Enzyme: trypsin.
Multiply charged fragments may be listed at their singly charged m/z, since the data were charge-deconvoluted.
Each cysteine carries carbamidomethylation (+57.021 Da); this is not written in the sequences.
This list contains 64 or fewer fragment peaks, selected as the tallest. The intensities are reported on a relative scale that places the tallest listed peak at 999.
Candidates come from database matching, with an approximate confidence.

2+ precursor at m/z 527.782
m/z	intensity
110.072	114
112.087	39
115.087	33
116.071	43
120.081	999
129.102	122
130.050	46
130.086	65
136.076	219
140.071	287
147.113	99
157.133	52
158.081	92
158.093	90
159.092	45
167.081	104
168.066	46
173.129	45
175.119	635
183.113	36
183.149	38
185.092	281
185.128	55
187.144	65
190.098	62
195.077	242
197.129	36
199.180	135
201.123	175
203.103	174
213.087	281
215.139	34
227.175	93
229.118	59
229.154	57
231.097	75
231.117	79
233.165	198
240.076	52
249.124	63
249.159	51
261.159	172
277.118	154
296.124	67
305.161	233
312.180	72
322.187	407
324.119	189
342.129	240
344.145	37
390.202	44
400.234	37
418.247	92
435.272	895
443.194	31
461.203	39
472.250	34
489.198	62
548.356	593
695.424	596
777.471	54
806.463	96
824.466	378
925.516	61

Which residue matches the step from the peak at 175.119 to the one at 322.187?
The two peaks differ by 147.068; this matches phenylalanine (F), residue mass 147.068.

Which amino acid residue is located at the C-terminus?
R (arginine).

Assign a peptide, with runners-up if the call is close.
ETEFILFR [high, 99%]

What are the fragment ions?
[(112.087, "R-NH3 immonium"), (120.081, "F immonium"), (158.093, "y1-NH3"), (175.119, "y1"), (199.180, "int IL-CO"), (203.103, "a2"), (213.087, "b2-H2O"), (227.175, "int IL"), (231.097, "b2"), (233.165, "int FI-CO"), (249.124, "int EF-CO"), (261.159, "int FI"), (277.118, "int EF"), (305.161, "y2-NH3"), (322.187, "y2"), (342.129, "b3-H2O"), (390.202, "int EFI"), (418.247, "y3-NH3"), (435.272, "y3"), (489.198, "b4-H2O"), (548.356, "y4"), (695.424, "y5"), (806.463, "y6-H2O"), (824.466, "y6"), (925.516, "y7")]

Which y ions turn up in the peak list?
y1, y2, y3, y4, y5, y6 and y7.

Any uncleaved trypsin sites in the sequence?
Zero missed sites.